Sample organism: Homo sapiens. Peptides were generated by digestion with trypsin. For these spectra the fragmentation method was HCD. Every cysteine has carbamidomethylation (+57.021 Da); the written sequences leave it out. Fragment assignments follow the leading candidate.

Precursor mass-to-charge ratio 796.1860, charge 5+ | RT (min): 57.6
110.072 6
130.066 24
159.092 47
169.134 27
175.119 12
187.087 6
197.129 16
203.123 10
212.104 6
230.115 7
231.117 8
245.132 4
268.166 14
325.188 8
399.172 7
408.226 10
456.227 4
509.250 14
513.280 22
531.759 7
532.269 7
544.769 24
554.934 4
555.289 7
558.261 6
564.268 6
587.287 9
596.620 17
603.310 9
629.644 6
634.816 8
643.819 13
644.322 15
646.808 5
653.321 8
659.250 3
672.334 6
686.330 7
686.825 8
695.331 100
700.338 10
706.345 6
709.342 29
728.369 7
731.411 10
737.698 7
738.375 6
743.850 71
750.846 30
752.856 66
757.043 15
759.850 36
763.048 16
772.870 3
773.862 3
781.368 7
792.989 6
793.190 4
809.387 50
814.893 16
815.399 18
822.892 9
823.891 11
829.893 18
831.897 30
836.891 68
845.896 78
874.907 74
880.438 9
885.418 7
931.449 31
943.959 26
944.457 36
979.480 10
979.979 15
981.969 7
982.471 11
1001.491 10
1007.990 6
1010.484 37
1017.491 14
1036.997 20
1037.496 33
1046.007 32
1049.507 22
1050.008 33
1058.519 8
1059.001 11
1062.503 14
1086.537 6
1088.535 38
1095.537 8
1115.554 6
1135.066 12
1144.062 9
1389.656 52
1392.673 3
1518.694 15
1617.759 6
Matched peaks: [(110.072, "Imm-H"), (159.092, "Imm-W"), (169.134, "internal PV-CO"), (175.119, "y1"), (197.129, "internal PV"), (203.123, "internal MV-CO"), (212.104, "internal AGT-H2O"), (230.115, "internal AGT"), (231.117, "internal MV"), (245.132, "internal LM"), (268.166, "internal PVA"), (325.188, "internal PVAG"), (509.250, "b8(2+)"), (513.280, "b4"), (531.759, "y9(2+)"), (532.269, "y4"), (544.769, "b9(2+)"), (564.268, "b14(3+)"), (596.620, "b15(3+)"), (603.310, "y5"), (629.644, "b16(3+)"), (634.816, "b11-H2O(2+)"), (643.819, "b11(2+)"), (644.322, "b11(2+)+i"), (646.808, "y11(2+)"), (653.321, "b17(3+)"), (659.250, "internal PTESED"), (672.334, "b18(3+)"), (686.330, "y12-H2O(2+)"), (686.825, "y12-NH3(2+)"), (695.331, "y12(2+)"), (700.338, "b12-H2O(2+)"), (709.342, "b12(2+)"), (731.411, "y6"), (743.850, "b13-H2O(2+)"), (750.846, "y13-H2O(2+)"), (752.856, "b13(2+)"), (759.850, "y13(2+)"), (763.048, "y21(3+)"), (809.387, "y14(2+)"), (836.891, "b14-H2O(2+)"), (845.896, "b14(2+)"), (874.907, "y15(2+)"), (880.438, "b7"), (885.418, "b15-H2O(2+)"), (931.449, "y16(2+)"), (943.959, "b16(2+)"), (944.457, "b16(2+)+i"), (979.480, "b17(2+)"), (979.979, "b17(2+)+i"), (981.969, "y17(2+)"), (982.471, "y17(2+)+i"), (1001.491, "b27(3+)"), (1007.990, "b18(2+)"), (1010.484, "y18(2+)"), (1017.491, "b8"), (1036.997, "y19-H2O(2+)"), (1037.496, "y19-NH3(2+)"), (1046.007, "y19(2+)"), (1049.507, "b19-H2O(2+)"), (1050.008, "b19-NH3(2+)"), (1058.519, "b19(2+)"), (1062.503, "y9"), (1086.537, "y20-H2O(2+)"), (1088.535, "b9"), (1095.537, "y20(2+)"), (1135.066, "y21-H2O(2+)"), (1144.062, "y21(2+)"), (1389.656, "y12"), (1518.694, "y13"), (1617.759, "y14")]
Matches: {"RLQDYGFHAPTMSWPVAGTLMVEPTESEDKAELDR": "high, 99%"}
Mods: none
Molecular formula: C174H266N46O57S2
Error: +4.1 ppm
Matched intensity: 85%
Measured neutral mass: 3975.894 Da
Order not shown by the fragments: R1-D4, Y5-F7, P10-T11, T25-E26, E28-D29, E32-D34